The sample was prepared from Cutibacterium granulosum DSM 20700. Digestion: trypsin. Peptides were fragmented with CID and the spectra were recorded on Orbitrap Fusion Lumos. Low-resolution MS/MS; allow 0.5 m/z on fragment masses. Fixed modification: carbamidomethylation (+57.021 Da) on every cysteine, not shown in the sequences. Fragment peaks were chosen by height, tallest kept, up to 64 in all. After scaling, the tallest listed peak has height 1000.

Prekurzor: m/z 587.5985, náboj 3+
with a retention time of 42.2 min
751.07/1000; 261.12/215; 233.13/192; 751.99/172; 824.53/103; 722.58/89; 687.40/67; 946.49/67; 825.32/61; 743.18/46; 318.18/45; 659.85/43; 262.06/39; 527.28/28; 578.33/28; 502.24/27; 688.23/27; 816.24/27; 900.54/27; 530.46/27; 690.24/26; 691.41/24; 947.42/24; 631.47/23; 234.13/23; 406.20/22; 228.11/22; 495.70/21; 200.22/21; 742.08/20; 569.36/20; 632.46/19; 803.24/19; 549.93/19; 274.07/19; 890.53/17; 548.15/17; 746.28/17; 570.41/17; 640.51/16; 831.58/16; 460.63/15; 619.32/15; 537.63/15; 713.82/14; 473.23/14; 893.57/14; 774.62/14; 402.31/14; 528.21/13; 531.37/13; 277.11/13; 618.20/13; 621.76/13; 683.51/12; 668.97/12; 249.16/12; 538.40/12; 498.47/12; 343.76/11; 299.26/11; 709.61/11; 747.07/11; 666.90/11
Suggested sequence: IFGPTKDWECYCGK
Reliability: very likely, 90%
Chemical formula: C79H113N19O23S2
Precursor mass error: +2.2 ppm
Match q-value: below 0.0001
Matched peaks:
527.28 y4
687.40 y5
816.24 y6
722.58 y11²⁺
751.07 y12²⁺
824.53 y13²⁺
261.12 b2
318.18 b3
233.13 a2
528.21 y4+i
688.23 y5+i